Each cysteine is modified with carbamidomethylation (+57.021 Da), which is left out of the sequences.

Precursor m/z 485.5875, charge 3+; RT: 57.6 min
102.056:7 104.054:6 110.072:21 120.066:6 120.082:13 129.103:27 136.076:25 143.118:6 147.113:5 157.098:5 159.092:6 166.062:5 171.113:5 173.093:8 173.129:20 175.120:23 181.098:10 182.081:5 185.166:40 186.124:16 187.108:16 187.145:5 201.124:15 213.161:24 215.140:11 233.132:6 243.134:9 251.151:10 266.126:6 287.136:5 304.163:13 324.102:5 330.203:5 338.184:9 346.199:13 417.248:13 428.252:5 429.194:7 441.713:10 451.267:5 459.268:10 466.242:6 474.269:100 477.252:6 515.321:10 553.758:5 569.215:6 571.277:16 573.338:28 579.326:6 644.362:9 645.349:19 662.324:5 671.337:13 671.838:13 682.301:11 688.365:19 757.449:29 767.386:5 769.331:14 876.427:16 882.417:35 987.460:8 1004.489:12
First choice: LSIHQGMDVGLER
ID confidence: 99%
Modified residues: none; Molecular formula: C61H103N19O20S; Monoisotopic mass: 1453.7347 Da; Error: +4.1 ppm; Matched intensity: 60%; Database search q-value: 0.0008; Observed mass: 1453.741 Da; Stretches of unproven order: G6-M7
Peaks accounted for:
m/z 102.06: imm. E
m/z 104.05: imm. M
m/z 110.07: imm. H
m/z 129.10: int(VG-CO)
m/z 143.12: int(GL-CO)
m/z 157.10: int(VG)
m/z 171.11: int(GL)
m/z 173.13: a2
m/z 175.12: y1
m/z 201.12: b2
m/z 215.14: int(LE-CO)
m/z 243.13: int(LE)
m/z 251.15: int(IH)
m/z 266.13: int(HQ)
m/z 287.14: y2-NH3
m/z 304.16: y2
m/z 338.18: int(SIH)
m/z 417.25: y3
m/z 441.71: b8++
m/z 451.27: b4
m/z 466.24: int(SIHQ)
m/z 474.27: y4
m/z 571.28: y10++
m/z 573.34: y5
m/z 579.33: b5
m/z 662.32: y12-H2O++
m/z 671.34: y12++
m/z 671.84: y12++ 13C
m/z 688.37: y6
m/z 767.39: b7
m/z 876.43: y8
m/z 882.42: b8
m/z 987.46: y9-NH3
m/z 1004.49: y9

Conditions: The protease used was trypsin. Acquisition details: instrument Q Exactive, fragmentation HCD.